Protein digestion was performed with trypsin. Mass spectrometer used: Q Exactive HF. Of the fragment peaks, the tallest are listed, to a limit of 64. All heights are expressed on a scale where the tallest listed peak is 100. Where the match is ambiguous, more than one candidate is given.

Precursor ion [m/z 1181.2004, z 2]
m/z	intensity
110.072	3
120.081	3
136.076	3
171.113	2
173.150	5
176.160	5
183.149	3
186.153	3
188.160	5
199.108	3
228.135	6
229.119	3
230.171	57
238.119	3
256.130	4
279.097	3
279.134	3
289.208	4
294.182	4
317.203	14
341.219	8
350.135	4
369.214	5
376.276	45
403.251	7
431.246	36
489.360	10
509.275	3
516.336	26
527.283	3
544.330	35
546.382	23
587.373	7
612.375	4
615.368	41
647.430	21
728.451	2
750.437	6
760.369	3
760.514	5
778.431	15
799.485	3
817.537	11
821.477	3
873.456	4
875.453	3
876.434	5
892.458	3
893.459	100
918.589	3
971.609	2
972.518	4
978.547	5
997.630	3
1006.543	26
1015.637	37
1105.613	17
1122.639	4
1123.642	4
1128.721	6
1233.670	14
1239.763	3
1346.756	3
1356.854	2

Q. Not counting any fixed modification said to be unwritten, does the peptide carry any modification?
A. Yes, modified as follows: a TMT 6/10/11-plex tag on the N-terminus and a TMT 6/10/11-plex tag on K18.

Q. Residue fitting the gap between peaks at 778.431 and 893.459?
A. Measured gap 115.028 versus residue mass 115.027: a match to aspartate (D).

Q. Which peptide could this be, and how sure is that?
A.
1) (+229.16)-SNLAYDIVQLPTGLTGIK(+229.16) | confident, 99%

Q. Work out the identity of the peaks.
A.
- b6, 893.46
- tag ion, 230.17
- y1, 376.28
- b4, 615.37
- y8, 1015.64
- b2, 431.25
- b3, 544.33
- b7, 1006.54
- a3, 516.34
- y3, 546.38
- y4, 647.43
- b8, 1105.61
- b5, 778.43
- b9, 1233.67
- b1, 317.20
- y6, 817.54
- y2, 489.36
- int. IVQ, 341.22
- a2, 403.25
- a4, 587.37
- y9, 1128.72
- int. NL, 228.14
- a5, 750.44
- a7, 978.55
- y5, 760.51
- b6-NH3, 876.43
- int. LPTG, 369.21
- int. PTG, 256.13
- int. AYD, 350.14
- a1, 289.21
- y7, 918.59
- int. PTG-H2O, 238.12
- y10-NH3, 1239.76
- b6-H2O, 875.45
- y8-H2O, 997.63
- int. PT, 199.11
- int. PTGLTG, 527.28
- int. YD, 279.10
- b10, 1346.76
- imm Y, 136.08
- int. DI, 229.12
- int. GL, 171.11

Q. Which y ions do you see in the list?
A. y1, y2, y3, y4, y5, y6, y7, y8 and y9.

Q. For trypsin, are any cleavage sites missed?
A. No missed cleavages.

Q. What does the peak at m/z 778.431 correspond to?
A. Peak m/z 778.431 -> b5: the first 5 residues (SNLAY), charge 1+.

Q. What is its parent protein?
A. Heat shock 70 kDa protein 4 (Hspa4, Q61316), residues 85 to 102.